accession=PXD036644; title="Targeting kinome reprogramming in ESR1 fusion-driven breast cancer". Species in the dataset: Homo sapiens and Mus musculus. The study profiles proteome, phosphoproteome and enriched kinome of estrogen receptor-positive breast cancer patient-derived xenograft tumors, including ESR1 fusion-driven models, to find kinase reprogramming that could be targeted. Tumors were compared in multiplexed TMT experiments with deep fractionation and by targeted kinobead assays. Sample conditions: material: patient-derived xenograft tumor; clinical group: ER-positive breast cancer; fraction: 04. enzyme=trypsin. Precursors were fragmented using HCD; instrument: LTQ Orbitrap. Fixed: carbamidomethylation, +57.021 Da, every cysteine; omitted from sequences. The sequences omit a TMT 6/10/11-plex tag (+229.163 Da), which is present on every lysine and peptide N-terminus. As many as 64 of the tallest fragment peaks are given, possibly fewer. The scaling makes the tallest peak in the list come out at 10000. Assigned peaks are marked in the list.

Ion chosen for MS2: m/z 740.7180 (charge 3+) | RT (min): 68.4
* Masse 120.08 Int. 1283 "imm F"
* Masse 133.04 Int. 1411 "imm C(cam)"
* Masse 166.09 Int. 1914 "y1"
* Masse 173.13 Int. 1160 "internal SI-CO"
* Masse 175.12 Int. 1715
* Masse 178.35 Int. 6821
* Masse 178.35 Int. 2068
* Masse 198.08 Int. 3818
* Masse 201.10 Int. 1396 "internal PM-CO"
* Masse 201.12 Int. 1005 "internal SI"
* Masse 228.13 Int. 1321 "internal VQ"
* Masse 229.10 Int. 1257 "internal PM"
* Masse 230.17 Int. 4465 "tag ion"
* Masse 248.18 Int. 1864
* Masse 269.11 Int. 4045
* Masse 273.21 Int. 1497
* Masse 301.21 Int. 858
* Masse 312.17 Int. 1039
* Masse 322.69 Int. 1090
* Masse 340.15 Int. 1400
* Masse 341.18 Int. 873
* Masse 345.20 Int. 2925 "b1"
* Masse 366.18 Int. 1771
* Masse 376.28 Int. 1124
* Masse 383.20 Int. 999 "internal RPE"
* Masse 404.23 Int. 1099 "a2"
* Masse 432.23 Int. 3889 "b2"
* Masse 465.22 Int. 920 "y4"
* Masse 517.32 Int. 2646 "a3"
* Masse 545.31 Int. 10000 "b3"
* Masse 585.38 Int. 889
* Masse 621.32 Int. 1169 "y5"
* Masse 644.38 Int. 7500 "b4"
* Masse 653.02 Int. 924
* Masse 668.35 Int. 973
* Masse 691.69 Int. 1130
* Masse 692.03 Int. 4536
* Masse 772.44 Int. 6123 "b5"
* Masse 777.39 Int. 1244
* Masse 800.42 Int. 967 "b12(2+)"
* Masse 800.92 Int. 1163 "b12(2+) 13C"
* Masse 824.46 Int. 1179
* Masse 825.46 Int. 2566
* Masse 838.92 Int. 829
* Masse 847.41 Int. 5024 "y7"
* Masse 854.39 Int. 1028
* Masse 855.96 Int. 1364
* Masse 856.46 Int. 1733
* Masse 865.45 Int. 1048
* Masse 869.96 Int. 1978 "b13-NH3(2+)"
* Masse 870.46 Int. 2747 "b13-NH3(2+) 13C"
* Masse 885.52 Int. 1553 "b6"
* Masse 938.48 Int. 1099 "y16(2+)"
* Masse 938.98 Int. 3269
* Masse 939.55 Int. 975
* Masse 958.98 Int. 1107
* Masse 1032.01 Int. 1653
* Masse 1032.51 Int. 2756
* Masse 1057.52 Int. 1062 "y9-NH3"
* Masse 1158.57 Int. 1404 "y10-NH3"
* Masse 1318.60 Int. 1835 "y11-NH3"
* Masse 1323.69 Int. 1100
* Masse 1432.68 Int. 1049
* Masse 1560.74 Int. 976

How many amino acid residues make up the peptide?
It has 17 residues.

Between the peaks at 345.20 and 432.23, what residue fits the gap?
Here the gap is 87.03, a match for serine (S) with its residue mass of 87.03.

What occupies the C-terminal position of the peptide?
F, that is, phenylalanine.

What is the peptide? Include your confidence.
DSIVQLCTARPERPMAF 99%

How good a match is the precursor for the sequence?
The m/z calculates to 740.7204, so the error is -3.2 ppm.

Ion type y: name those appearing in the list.
y1, y4, y5, y7 and y16.